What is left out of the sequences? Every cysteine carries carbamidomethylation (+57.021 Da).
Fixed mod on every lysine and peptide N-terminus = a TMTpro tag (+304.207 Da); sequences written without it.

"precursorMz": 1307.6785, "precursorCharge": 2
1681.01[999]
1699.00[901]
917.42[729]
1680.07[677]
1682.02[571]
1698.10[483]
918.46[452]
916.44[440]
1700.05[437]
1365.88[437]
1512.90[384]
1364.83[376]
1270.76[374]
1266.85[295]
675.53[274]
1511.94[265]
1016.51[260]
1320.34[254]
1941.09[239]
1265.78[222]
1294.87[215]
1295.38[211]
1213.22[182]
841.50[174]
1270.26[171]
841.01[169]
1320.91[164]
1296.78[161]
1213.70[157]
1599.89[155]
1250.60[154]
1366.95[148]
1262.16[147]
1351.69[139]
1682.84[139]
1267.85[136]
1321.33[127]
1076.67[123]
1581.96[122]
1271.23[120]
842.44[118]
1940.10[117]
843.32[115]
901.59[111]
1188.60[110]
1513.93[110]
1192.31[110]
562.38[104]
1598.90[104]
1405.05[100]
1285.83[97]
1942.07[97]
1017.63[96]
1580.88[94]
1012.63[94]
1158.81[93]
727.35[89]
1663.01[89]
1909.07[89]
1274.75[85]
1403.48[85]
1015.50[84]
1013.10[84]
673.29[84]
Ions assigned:
b3 562.38
b4 675.53
b6 901.59
y8 917.42
y8 13C 918.46
b7 1015.50
y9 1016.51
y9 13C 1017.63
y11 1250.60
b9 1265.78
b20++ 1270.26
b10 1364.83
b11 1511.94
b12-H2O 1580.88
b12-NH3 1581.96
b12 1598.90
y14 1599.89
b13-H2O 1680.07
b13-NH3 1681.01
b13-NH3 13C 1682.02
b13 1698.10
y17 1940.10
Leading candidate: SLGLPENHIVFSVPIDQCIDG - 0.99
PTMs: only the fixed ones
Error: -0.3 ppm
Explained intensity: 46%
Cleavages seen: 10 of 20
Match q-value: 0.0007

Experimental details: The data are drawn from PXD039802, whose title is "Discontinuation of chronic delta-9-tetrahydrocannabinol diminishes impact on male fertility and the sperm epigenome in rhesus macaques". Source organism: Macaca mulatta. Proteolysis: trypsin. Acquisition instrument: Orbitrap Fusion. Low-resolution MS/MS; allow 0.5 m/z on fragment masses.